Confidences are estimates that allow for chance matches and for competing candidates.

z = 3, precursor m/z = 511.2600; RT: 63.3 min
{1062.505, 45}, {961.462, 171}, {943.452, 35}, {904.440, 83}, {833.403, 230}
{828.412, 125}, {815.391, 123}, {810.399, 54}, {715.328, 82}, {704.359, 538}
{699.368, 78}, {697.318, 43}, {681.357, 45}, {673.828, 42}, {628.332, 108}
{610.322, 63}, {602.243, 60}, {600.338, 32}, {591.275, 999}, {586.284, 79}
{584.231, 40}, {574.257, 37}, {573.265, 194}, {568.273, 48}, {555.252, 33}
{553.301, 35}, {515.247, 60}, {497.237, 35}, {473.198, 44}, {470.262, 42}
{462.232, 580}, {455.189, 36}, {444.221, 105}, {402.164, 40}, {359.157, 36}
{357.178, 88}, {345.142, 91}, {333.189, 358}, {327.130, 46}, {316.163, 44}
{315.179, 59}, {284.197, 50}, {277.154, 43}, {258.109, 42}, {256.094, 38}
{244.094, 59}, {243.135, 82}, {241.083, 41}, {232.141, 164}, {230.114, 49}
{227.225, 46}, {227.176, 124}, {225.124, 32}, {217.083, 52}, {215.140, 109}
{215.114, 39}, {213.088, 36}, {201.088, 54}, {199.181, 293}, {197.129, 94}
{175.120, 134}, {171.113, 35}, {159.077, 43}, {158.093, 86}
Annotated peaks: y(1) +R (175.120) | y(2) +G (232.141) | y(3) +T (333.189) | y(4) +E (462.232) | y(5) +E (591.275) | y(6) +L (704.359) | y(7) +E (833.403) | y(8) +A (904.440) | y(9) +G (961.462) | y(10) +T (1062.505) | b(2) +IL (227.176) | b(3) +G (284.197) | b(5) +AD (470.262) | b(7) +TG (628.332) | b(8) +A (699.368) | b(9) +E (828.412) | y(1)-NH3 (158.093) | y(2)-NH3 (215.114) | y(3)-H2O (315.179) | y(3)-NH3 (316.163) | y(4)-H2O (444.221) | y(5)-H2O (573.265) | y(7)-H2O (815.391) | y(9)-H2O (943.452) | b(6)-H2O (553.301) | b(7)-H2O (610.322) | b(8)-H2O (681.357) | b(9)-H2O (810.399) | a(2) (199.181) | a(7) (600.338) | internal-TG (159.077) | internal-LG (171.113) | internal-AE (201.088) | internal-EL-CO (215.140) | internal-DT (217.083) | internal-EL-H2O (225.124) | internal-TGA (230.114) | internal-EL (243.135) | internal-GAD (244.094) | internal-GAE (258.109) | internal-GADT (345.142) | internal-LGAD (357.178) | internal-TGAE (359.157)
Putative IDs:
1. ILGADTGAELEETGR: 0.99
Mass error: +3.7 ppm
Cleavages seen: 12 of 14
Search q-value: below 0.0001
Residues whose order the peaks leave open: A4-D5

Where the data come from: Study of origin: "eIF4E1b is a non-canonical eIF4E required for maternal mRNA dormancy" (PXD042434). Derived from Danio rerio. The proteins underwent trypsin digestion. Fragmented by HCD.